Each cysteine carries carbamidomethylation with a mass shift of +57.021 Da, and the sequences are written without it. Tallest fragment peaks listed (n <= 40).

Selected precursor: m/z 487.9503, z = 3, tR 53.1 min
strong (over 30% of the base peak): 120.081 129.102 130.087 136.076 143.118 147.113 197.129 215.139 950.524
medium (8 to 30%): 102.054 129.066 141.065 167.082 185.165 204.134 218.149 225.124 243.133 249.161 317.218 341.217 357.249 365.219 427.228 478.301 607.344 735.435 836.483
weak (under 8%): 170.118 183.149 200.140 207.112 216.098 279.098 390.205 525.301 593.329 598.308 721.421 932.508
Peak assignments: y1 = 147.113, y2 = 218.149, y3 = 365.219, y4 = 478.301, y5 = 607.344, y6 = 735.435, y7 = 836.483, y8 = 950.524, y9++ = 525.301, b2 = 243.133, y1-H2O = 129.102, y1-NH3 = 130.087, y2-H2O = 200.140, y8-H2O = 932.508, b2-H2O = 225.124, a1 = 102.054, a2 = 215.139, internal NT = 216.098, immonium F = 120.081
Putative peptide: ELGLVNTKELFAK (99%)
Modified residues: none
Molecular formula: C67H112N16O20
Mass error: +3.5 ppm
Matched intensity: 54%
Cleavages seen: 10 of 12
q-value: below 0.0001
Protein match: Class II fructose-1,6-bisphosphate aldolase (fba, A0A0B7GVL6)
Location: 6-18
Stretches of unproven order: E1-L2, G3-L4

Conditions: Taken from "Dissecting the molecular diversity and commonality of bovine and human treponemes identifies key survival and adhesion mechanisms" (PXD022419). Sample conditions: material: cell pellet. Digestion: trypsin. Which instrument? Q Exactive.